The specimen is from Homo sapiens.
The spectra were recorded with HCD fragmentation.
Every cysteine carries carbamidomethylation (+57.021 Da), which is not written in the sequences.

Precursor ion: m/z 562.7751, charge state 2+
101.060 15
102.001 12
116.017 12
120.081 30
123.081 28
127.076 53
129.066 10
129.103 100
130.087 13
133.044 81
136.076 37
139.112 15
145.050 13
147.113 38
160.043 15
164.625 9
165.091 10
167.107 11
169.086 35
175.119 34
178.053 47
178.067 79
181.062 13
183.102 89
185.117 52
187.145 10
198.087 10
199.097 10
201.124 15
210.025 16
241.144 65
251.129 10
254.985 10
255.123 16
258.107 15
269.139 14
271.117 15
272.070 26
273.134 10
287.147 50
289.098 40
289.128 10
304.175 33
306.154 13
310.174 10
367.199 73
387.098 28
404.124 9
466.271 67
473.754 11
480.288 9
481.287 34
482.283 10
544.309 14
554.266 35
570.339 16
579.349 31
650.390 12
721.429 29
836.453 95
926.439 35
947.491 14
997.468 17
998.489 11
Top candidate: CQDAAIVGYK - 99%
Elemental formula: C48H77N13O16S
Precursor error: +2.2 ppm
Explained intensity: 43%
Cleavages seen: 8 of 9
From protein: Profilin-1 (PFN1, P07737)
Protein positions: 17-26
Measured neutral mass: 1123.536 Da
Order taken from the database: C1-Q2
Ions assigned: {"y1": 147.113, "y2": 310.174, "y3": 367.199, "y4": 466.271, "y5": 579.349, "y6": 650.390, "y7": 721.429, "y8": 836.453, "b2": 289.098, "b3": 404.124, "y1-H2O": 129.103, "y1-NH3": 130.087, "y9-NH3": 947.491, "y9-H2O²⁺": 473.754, "b2-NH3": 272.070, "b3-NH3": 387.098, "a1": 133.044, "p-NH3²⁺": 554.266, "int DAA": 258.107, "immonium Y": 136.076}